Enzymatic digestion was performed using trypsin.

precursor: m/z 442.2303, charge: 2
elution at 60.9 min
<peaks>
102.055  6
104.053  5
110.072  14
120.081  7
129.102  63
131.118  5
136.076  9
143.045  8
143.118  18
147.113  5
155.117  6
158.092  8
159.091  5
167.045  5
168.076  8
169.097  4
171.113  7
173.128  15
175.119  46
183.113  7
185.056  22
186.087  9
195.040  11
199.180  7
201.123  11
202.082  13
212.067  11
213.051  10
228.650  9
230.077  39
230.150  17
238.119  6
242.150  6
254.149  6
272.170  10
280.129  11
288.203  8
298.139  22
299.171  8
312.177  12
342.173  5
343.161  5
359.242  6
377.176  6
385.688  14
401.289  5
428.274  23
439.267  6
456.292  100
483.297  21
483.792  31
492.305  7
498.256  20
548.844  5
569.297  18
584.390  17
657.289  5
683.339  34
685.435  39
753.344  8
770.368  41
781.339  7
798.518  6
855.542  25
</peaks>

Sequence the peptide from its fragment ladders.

The precursor ion (m/z 442.2303, charge 2+) has a neutral mass of 882.446 Da.

y ions, from the C-terminus, starting at water plus a proton (19.018):
y1 175.119: +156.101 = R
y2 312.177: +137.058 = H
y3 498.256: +186.079 = W
y4 569.297: +71.041 = A
y5 683.339: +114.042 = N
y6 770.368: +87.029 = S
Beyond the last y ion, up to the whole peptide (MH+): 113.09 = L/I

Assigned peptide LSNAWHR, theoretical mass 882.446 Da. The masses do not tell L from I, so that choice is not read from the ladders.

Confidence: 0.99
Interpreted peaks:
Imm-H: 110.072
y1-NH3: 158.092
Imm-W: 159.091
a2: 173.128
y1: 175.119
b2-H2O: 183.113
b2: 201.123
b3-NH3: 298.139
y2: 312.177
y5^2: 342.173
y6-NH3^2: 377.176
y6^2: 385.688
y3: 498.256
y4: 569.297
y5: 683.339
y6-NH3: 753.344
y6: 770.368